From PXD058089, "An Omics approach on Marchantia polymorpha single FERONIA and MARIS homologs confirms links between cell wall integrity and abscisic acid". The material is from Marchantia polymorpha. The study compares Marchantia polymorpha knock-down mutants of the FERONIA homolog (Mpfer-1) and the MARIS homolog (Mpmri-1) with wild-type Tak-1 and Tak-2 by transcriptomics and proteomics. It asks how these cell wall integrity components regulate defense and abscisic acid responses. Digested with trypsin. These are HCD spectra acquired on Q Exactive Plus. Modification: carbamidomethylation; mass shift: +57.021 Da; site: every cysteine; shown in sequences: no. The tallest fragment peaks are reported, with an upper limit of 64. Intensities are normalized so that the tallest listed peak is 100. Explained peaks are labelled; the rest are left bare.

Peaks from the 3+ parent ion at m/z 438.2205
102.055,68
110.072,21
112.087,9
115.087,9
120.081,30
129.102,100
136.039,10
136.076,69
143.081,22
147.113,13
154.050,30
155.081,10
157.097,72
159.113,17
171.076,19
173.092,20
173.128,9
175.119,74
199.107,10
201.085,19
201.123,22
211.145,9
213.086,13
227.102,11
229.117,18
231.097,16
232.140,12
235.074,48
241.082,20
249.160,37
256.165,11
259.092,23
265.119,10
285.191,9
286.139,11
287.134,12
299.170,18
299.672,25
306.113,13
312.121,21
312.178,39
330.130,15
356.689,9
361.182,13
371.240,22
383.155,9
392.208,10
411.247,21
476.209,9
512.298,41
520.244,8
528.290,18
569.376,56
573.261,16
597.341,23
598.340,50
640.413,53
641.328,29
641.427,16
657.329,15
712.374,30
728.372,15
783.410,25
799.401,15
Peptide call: unknown
Observed mass: 1311.640 Da